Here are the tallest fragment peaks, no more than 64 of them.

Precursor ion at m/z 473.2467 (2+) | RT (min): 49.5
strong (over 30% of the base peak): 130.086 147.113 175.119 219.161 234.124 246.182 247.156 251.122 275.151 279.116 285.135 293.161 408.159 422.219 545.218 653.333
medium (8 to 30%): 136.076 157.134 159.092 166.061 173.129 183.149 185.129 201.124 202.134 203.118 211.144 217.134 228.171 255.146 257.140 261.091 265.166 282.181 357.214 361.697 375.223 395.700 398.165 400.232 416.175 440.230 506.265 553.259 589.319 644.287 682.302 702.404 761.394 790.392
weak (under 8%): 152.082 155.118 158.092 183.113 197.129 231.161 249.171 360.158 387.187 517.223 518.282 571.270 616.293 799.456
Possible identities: {"[+42.0106]-LHFMEVK": "confident, 99%"}
Mods: acetylation on the N-terminus
Chemical formula: C44H68N10O11S
Theoretical neutral mass: 944.4790 Da
Mass error: -0.1 ppm
Explained intensity: 61%
Backbone bonds with an ion: 6 of 6
Protein: Myosin-binding protein C, cardiac-type (MYBPC3, Q14896)
Protein's organism: Homo sapiens
Residues whose order the peaks leave open: none
Identified fragments: y1 = 147.113; y2 = 246.182; y3 = 375.223; y4 = 506.265; y5 = 653.333; y6 = 790.392; y6++ = 395.700; b2 = 293.161; b3 = 440.230; b4 = 571.270; y1-NH3 = 130.086; y2-H2O = 228.171; y3-H2O = 357.214; y6-NH3++ = 387.187; b2-H2O = 275.151; b3-H2O = 422.219; b4-H2O = 553.259; b5-H2O = 682.302; a2 = 265.166; FM-CO internal = 251.122; HF-CO internal = 257.140; ME internal = 261.091; FM internal = 279.116; HF internal = 285.135; MEV internal = 360.158; FME internal = 408.159; HFM internal = 416.175; HFME internal = 545.218

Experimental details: Organism(s): Homo sapiens. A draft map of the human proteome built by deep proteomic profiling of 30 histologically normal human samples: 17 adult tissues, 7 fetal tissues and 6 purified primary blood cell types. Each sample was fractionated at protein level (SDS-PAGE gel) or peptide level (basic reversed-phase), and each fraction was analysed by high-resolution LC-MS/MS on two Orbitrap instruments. Sample details: clinical group: histologically normal; time: fetal; material: heart; extract: SDS-PAGE gel protein fractionation; method: gel fractionation, LTQ Orbitrap Velos; fraction: 07. The peptides come from proteins digested with trypsin. Fragmented by HCD.